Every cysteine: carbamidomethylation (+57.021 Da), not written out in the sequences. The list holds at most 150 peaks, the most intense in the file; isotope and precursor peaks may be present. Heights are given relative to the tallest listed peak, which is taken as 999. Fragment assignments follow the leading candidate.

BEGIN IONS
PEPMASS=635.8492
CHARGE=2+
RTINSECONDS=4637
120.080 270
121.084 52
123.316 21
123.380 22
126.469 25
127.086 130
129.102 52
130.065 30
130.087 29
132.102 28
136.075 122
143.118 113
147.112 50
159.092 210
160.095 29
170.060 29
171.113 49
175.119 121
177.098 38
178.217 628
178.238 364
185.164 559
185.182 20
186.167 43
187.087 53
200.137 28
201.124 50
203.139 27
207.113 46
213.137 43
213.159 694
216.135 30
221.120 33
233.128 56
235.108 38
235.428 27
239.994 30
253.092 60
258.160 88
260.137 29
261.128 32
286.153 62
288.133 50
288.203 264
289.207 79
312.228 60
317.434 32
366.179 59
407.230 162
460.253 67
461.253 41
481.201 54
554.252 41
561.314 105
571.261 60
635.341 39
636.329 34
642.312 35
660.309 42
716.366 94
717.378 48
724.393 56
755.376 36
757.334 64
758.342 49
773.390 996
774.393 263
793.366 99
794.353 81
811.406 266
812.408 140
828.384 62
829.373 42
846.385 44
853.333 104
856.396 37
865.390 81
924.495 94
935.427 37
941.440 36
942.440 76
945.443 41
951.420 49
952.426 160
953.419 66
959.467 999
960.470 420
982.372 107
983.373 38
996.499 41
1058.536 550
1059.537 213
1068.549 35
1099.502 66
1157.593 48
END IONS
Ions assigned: y9 = 959.467 | y8 = 773.390 | b2 = 213.159 | a2 = 185.164 | y10 = 1058.536 | y9 isotope = 960.470 | y8 isotope = 774.393 | y10 isotope = 1059.537 | immonium W = 159.092 | y7 = 716.366 | VW-CO internal = 258.160 | y9-NH3 = 942.440 | VW internal = 286.153 | b3 = 312.228 | a2 isotope = 186.167 | y8-H2O = 755.376 | b10 = 1068.549 | immonium W isotope = 160.095 | y1 = 132.102 | y2 = 203.139
Top candidate: LVVWGGNRGEAL (confidence 0.99)
Calculated monoisotopic mass: 1269.6830 Da
Mass error: +0.7 ppm
Bond coverage: 6 of 11
Precursor neutral mass: 1269.684 Da
Termini: one end was not made by the enzyme
Residues whose order the peaks leave open: L1-V2, G6-E10

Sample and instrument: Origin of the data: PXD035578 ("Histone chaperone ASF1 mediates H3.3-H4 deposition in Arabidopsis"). The sample under study is from Arabidopsis thaliana. The sample: strain: Col-0; method: IP-MS, 140 min gradient, Orbitrap. The protein sample was treated with trypsin for digestion. Precursor fragmentation: HCD.